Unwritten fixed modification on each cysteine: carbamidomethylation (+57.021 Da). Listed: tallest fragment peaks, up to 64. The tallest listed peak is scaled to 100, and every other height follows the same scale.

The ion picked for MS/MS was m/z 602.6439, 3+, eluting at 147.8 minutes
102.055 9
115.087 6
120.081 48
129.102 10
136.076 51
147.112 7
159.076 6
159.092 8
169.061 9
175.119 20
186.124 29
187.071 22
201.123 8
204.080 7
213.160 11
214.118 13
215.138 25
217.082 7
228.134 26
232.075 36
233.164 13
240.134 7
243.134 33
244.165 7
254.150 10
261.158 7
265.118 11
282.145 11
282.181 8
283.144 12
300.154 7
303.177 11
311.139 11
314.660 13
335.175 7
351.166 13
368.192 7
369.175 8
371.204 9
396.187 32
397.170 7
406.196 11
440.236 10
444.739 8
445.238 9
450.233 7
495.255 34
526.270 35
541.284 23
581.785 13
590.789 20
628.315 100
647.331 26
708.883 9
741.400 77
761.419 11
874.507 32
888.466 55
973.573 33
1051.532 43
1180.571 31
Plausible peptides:
1. EGLNVLEYFISTHGAR (very high)
Molecular formula: C81H124N22O25; Calculated monoisotopic mass: 1804.9108 Da; Mass error: -0.5 ppm; Share of listed intensity explained: 79%; Bonds covered: 12 of 15; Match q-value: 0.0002; Measured neutral mass: 1804.910 Da; Order taken from the database: E1-G2, N4-V5, G14-A15
Interpreted peaks: 102.055: a1, 120.081: F immonium, 136.076: Y immonium, 159.076: a2, 169.061: b2-H2O, 175.119: y1, 186.124: internal NV-CO, 187.071: b2, 201.123: internal IS, 213.160: internal VL, 214.118: internal NV, 215.138: internal LE-CO, 228.134: internal LN, 233.164: internal FI-CO, 243.134: internal LE, 261.158: internal FI, 282.145: b3-H2O, 283.144: internal YF-CO, 300.154: b3, 303.177: y3, 311.139: internal YF, 314.660: y6 2+, 371.204: y7 2+, 396.187: b4-H2O, 397.170: b4-NH3, 406.196: internal LEY, 440.236: y4, 444.739: y8 2+, 445.238: y8 2+ isotope, 495.255: b5-H2O, 526.270: y9 2+, 541.284: y5, 581.785: y10-H2O 2+, 590.789: y10 2+, 628.315: y6, 647.331: y11 2+, 741.400: y7, 888.466: y8, 1051.532: y9, 1180.571: y10

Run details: Recorded for this sample: organism: microbial mat metagenome (Epsilon- and Gammaproteobacteria); material: filamentous microbial biofilm; setting: shallow-water marine gas vent, about 3 m depth; extract: total protein, Laemmli buffer and urea, in-gel trypsin digest; method: label-free nanoLC-MS/MS, C18, Q Exactive HF, data-dependent acquisition. Protein cleavage by trypsin.